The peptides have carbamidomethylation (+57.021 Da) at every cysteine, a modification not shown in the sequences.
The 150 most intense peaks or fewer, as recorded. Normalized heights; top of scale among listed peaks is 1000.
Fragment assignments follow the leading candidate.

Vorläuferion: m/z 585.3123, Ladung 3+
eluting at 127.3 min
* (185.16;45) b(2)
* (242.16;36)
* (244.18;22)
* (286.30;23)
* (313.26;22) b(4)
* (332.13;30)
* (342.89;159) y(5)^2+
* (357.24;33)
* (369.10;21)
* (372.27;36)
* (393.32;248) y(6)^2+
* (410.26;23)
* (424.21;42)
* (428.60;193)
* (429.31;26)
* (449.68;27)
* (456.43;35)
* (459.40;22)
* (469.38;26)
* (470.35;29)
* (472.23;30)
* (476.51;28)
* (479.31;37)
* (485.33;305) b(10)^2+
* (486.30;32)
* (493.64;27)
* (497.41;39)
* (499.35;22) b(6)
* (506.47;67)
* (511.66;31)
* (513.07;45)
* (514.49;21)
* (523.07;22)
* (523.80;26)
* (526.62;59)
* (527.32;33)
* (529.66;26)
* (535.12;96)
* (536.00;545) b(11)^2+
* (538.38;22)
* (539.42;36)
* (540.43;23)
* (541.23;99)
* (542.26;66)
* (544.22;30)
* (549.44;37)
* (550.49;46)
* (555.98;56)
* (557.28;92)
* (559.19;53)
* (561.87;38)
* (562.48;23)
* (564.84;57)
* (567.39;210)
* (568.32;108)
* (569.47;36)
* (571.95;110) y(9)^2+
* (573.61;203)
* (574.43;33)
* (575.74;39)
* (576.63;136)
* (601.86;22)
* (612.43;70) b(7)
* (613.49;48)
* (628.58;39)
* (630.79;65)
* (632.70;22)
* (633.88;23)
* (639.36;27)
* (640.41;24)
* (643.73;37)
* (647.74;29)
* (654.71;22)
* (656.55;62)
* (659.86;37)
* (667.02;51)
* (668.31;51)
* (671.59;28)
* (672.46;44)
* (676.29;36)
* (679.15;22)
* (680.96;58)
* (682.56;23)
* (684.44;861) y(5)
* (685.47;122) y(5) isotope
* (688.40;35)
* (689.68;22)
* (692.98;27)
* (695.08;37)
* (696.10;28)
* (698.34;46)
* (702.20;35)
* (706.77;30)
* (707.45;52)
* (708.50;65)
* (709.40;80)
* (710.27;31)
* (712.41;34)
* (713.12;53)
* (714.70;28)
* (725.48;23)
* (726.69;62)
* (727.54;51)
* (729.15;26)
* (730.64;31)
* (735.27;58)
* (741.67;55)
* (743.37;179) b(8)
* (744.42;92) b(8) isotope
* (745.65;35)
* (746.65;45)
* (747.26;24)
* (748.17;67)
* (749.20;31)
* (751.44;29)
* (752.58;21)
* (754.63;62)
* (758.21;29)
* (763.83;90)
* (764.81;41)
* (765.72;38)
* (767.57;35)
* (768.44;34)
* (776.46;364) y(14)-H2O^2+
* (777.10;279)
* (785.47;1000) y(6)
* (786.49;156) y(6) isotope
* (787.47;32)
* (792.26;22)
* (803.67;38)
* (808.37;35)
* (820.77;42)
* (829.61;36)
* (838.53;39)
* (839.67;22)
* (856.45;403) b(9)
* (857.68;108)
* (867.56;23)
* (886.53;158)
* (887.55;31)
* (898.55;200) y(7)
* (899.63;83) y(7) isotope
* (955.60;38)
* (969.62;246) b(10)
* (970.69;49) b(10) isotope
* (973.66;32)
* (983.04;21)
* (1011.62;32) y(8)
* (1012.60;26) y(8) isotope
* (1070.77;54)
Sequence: ALGADAIMLITPYYNK
Assignment confidence: 99%
Close rivals: none close
Precursor error: +1.7 ppm
Backbone bonds with an ion: 8 of 15
Protein match: 4-hydroxy-tetrahydrodipicolinate synthase (dapA, A6QGU6)
Protein's organism: Staphylococcus aureus
Neutral mass: 1752.915 Da
Order not fixed by the main ion series: A1-L2, G3-A4, D5-A6, P12-K16

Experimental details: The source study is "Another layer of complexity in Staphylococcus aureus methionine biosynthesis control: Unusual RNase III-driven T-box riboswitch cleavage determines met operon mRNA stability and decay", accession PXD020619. This one is from Staphylococcus aureus subsp. aureus str. Newman. Cleaved with trypsin. Fragmentation method: CID. Fragments were measured at unit resolution, so match them within 0.5 m/z.